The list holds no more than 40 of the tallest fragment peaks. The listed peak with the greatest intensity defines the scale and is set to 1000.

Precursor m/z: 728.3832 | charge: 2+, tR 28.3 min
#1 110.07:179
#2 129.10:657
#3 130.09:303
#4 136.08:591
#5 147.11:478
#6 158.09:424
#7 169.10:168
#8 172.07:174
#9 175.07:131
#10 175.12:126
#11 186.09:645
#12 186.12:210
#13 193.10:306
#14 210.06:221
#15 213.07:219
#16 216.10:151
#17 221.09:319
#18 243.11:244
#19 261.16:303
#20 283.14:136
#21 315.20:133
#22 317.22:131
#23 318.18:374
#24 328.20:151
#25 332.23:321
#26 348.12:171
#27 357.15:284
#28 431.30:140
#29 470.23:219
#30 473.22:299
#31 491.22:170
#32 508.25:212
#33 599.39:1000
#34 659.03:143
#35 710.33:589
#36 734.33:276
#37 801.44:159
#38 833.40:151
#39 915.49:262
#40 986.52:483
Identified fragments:
147.11: y1
332.23: y2
431.30: y3
599.39: y5
801.44: y7
915.49: y8
986.52: y9
186.09: b2
243.11: b3
357.15: b4
470.23: b5
129.10: y1-H2O
130.09: y1-NH3
315.20: y2-NH3
158.09: a2
169.10: internal PA
172.07: internal GN
Matches:
- NAGNLANSDPAVK[Carbamidomethyl]K 0.90
Precursor error: +2.8 ppm; Matched intensity: 52%; Bond coverage: 10 of 13; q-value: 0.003; Measured neutral mass: 1454.752 Da

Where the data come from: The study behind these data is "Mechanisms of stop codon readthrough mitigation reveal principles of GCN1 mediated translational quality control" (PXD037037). The study's record names Caenorhabditis elegans and Homo sapiens. Proteins were digested with trypsin. Peptides were fragmented with HCD and the spectra were recorded on Q Exactive HF.